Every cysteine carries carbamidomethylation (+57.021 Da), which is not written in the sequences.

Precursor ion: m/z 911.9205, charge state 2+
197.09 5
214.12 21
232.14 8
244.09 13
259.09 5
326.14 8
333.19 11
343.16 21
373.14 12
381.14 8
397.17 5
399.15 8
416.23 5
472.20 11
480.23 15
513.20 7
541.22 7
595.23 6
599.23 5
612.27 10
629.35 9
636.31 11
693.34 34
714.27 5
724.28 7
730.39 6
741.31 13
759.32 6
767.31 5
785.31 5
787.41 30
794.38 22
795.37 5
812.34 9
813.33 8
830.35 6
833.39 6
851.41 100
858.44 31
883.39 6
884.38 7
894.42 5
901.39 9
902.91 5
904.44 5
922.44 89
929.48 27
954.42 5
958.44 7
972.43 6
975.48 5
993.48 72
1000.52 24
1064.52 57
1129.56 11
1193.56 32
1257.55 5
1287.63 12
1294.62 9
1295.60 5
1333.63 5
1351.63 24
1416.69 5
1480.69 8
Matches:
1) VNEEGTEAAAGTGGVM[Oxidation]TGR - 0.99
Formula: C71H119N23O31S; Precursor mass error: +5.6 ppm; From protein: Plasminogen activator inhibitor 2 (SERPINB2, P05120); Species: Homo sapiens; Precursor neutral mass: 1821.826 Da
Interpreted peaks: 851.41 -> y9, 922.44 -> y10, 993.48 -> y11, 1064.52 -> y12, 693.34 -> y7, 1193.56 -> y13, 858.44 -> y10-CH4SO, 787.41 -> y9-CH4SO, 929.48 -> y11-CH4SO, 1000.52 -> y12-CH4SO, 1351.63 -> y15, 794.38 -> y8, 343.16 -> b3, 214.12 -> b2, 480.23 -> y4, 244.09 -> int. NE, 741.31 -> b7-H2O, 373.14 -> int. NEE, 1287.63 -> y15-CH4SO, 472.20 -> b4, 636.31 -> y6, 333.19 -> y3, 1129.56 -> y13-CH4SO, 612.27 -> b6-H2O, 1294.62 -> y14, 812.34 -> b8-H2O, 901.39 -> b9, 232.14 -> y2, 326.14 -> b3-NH3, 813.33 -> b8-NH3, 730.39 -> y8-CH4SO, 883.39 -> b9-H2O, 972.43 -> b10, 759.32 -> b7, 830.35 -> b8, 833.39 -> y9-H2O, 902.91 -> parent-H2O++, 197.09 -> b2-NH3, 904.44 -> y10-H2O, 975.48 -> y11-H2O, 416.23 -> y4-CH4SO, 259.09 -> int. EE, 954.42 -> b10-H2O

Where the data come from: Sample species: Homo sapiens. How were the ions fragmented? By HCD.